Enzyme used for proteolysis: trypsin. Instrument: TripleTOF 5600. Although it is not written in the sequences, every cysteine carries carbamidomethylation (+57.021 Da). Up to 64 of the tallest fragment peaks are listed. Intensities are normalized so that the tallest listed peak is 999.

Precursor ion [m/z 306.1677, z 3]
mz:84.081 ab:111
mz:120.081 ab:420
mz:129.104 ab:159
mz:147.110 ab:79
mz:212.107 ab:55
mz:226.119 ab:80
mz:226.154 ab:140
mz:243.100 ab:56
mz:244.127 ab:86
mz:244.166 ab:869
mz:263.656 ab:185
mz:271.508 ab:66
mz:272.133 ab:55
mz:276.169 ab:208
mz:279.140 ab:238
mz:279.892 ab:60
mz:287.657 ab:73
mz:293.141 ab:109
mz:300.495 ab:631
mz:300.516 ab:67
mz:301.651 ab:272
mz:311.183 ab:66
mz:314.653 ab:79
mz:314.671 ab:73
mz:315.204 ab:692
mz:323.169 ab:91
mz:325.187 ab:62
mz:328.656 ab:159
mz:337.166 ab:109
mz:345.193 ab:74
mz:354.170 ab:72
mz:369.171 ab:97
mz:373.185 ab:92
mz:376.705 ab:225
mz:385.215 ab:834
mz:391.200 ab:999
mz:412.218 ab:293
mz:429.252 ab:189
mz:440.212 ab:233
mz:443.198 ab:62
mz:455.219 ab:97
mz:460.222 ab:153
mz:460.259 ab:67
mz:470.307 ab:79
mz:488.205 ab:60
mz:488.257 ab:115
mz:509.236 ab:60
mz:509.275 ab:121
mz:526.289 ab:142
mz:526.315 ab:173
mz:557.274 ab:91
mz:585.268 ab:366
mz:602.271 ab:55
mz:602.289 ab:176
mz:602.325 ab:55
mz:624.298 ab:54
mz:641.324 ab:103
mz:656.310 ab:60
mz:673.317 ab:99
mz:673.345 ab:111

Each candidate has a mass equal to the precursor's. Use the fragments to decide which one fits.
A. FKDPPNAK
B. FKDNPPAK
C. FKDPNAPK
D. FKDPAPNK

The answer is C. b and y ions matched in the spectrum: 9 for A, 10 for B, 14 for C and 9 for D.

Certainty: 0.99
Peak labels:
  147.110 y1
  244.166 y2
  315.204 y3
  429.252 y4
  526.289 y5
  263.656 y5^2+
  641.324 y6
  385.215 y7^2+
  276.169 b2
  391.200 b3
  488.257 b4
  602.289 b5
  301.651 b5^2+
  337.166 b6^2+
  129.104 y1-H2O
  226.154 y2-H2O
  412.218 y4-NH3
  509.275 y5-NH3
  624.298 y6-NH3
  376.705 y7-NH3^2+
  373.185 b3-H2O
  585.268 b5-NH3
  293.141 b5-NH3^2+
  656.310 b6-NH3
  328.656 b6-NH3^2+
  460.259 a4
  300.495 precursor-NH3^3+
  84.081 immonium K-NH3
  120.081 immonium F